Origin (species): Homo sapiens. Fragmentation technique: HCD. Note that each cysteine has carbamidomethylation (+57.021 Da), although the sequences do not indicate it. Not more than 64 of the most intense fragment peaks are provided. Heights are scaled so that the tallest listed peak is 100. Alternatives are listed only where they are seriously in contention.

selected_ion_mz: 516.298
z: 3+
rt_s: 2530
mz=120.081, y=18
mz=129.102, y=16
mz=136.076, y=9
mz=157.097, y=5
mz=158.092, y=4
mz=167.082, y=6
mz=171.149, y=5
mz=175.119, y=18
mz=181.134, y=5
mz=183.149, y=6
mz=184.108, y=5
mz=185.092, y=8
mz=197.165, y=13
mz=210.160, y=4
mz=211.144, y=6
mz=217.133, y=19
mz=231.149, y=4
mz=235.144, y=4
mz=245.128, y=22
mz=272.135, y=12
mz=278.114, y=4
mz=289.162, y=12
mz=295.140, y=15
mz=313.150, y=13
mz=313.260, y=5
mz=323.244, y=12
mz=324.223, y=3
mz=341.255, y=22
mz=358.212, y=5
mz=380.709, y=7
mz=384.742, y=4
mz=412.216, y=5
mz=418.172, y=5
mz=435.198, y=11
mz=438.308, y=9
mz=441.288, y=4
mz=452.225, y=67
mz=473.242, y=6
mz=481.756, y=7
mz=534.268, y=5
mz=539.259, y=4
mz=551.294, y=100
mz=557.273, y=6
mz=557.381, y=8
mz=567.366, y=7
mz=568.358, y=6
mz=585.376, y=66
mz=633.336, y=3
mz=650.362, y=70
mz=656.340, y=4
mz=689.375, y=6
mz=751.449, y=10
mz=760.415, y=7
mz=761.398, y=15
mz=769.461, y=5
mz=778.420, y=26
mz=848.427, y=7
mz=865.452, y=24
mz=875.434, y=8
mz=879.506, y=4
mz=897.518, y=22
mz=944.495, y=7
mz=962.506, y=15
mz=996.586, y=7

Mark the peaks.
{"y1": 175.119, "y2": 289.162, "y3": 452.225, "y4": 551.294, "y5": 650.362, "y6": 778.420, "y7": 865.452, "y8": 962.506, "y8++": 481.756, "b3": 341.255, "b4": 438.308, "b5": 585.376, "b7": 769.461, "b8": 897.518, "b9": 996.586, "y1-NH3": 158.092, "y2-NH3": 272.135, "y3-NH3": 435.198, "y4-NH3": 534.268, "y5-NH3": 633.336, "y6-NH3": 761.398, "y7-NH3": 848.427, "y8-H2O": 944.495, "y8-NH3++": 473.242, "b2-H2O": 210.160, "b2-NH3": 211.144, "b3-H2O": 323.244, "b5-H2O": 567.366, "b7-H2O": 751.449, "b8-H2O": 879.506, "a3": 313.260, "a5": 557.381, "internal PS-CO": 157.097, "internal PS-H2O": 167.082, "internal PS": 185.092, "internal PF-CO": 217.133, "internal PF": 245.128, "internal YN": 278.114, "internal PSQ-H2O": 295.140, "internal PSQ": 313.150, "internal LPF": 358.212, "internal PSQV": 412.216, "internal PFPSQ": 557.273, "internal PFPSQV": 656.340, "Imm-F": 120.081, "Imm-Y": 136.076}

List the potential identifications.
1. KVLPFPSQVVYNR (prob. 99%)